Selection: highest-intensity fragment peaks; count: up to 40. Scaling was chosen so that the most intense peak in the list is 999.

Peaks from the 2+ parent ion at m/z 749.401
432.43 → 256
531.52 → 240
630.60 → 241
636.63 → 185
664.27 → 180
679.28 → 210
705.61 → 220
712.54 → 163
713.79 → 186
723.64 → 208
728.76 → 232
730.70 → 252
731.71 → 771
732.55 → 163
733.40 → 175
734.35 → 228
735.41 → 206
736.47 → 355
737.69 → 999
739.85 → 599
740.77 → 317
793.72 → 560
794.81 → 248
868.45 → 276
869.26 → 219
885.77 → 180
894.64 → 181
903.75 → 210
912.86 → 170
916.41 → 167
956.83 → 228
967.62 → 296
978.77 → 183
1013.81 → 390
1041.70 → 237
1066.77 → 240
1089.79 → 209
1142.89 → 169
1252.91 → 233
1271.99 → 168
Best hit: LLEEGYYVVGTVR
Match confidence: 0.99
Elemental formula: C69H108N16O21
Calculated mass: 1496.7875 Da
Intensity explained: 34%
Bonds covered: 8 of 12
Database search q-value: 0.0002
Neutral mass: 1496.787 Da
Order taken from the database: G10-R13
Assignments:
y4+	432.43
y5+	531.52
y6+	630.60
y11++	636.63
b6+	705.61
y7+	793.72
y7+ iso1	794.81
b7+	868.45
y8+	956.83
b8+	967.62
y9+	1013.81
b9+	1066.77
y10+	1142.89
y11+	1271.99

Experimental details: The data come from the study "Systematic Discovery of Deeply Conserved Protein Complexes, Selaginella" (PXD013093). Organism(s): Selaginella moellendorffii. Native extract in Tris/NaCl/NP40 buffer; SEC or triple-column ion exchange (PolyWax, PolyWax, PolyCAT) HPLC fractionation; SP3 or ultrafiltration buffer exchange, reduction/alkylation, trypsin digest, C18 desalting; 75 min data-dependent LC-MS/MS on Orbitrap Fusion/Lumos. Recorded for this sample: run type: fraction series; material: green tissue; extract: native protein extract, size exclusion chromatography; fraction: SEC fraction 23. Proteins were proteolysed with trypsin. The measurements were made on Orbitrap Fusion Lumos. Fragment masses are of low resolution, good to about 0.5 m/z.